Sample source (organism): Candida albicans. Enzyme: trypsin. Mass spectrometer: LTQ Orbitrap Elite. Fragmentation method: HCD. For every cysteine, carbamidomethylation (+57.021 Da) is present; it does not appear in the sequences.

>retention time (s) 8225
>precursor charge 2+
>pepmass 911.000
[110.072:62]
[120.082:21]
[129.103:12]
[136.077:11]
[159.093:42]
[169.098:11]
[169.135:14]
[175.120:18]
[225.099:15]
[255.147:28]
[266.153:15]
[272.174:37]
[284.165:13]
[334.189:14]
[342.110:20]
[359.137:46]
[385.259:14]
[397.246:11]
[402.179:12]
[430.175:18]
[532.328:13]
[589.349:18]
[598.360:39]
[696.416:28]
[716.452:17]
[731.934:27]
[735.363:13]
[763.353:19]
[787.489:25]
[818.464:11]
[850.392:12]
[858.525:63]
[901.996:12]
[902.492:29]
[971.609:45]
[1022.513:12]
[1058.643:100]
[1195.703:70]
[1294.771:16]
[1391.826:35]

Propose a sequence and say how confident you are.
{"WGDAPVHSIAAALFLPR": "99%"}

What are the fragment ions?
| m/z | ion |
|---|---|
| 175.120 | y(1) |
| 272.174 | y(2) |
| 385.259 | y(3) |
| 532.328 | y(4) |
| 716.452 | y(6) |
| 787.489 | y(7) |
| 858.525 | y(8) |
| 971.609 | y(9) |
| 1058.643 | y(10) |
| 1195.703 | y(11) |
| 598.360 | y(11) 2+ |
| 1294.771 | y(12) |
| 1391.826 | y(13) |
| 696.416 | y(13) 2+ |
| 731.934 | y(14) 2+ |
| 359.137 | b(3) |
| 430.175 | b(4) |
| 763.353 | b(7) |
| 850.392 | b(8) |
| 255.147 | y(2)-NH3 |
| 589.349 | y(11)-H2O 2+ |
| 402.179 | a(4) |
| 735.363 | a(7) |
| 901.996 | parent-H2O 2+ |
| 902.492 | parent-NH3 2+ |
| 169.098 | int. AP |
| 225.099 | int. HS |
| 334.189 | int. PVH |
| 110.072 | H immonium |
| 120.082 | F immonium |
| 159.093 | W immonium |

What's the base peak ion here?
Peak at m/z 1058.643, assigned y(10): the last 10 residues (SIAAALFLPR), charge 1+.

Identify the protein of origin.
Glycolipid 2-alpha-mannosyltransferase 1 (MNT1, Q00310), residues 348 to 364.

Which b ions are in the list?
b3, b4, b7 and b8.

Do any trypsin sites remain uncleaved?
No site was missed.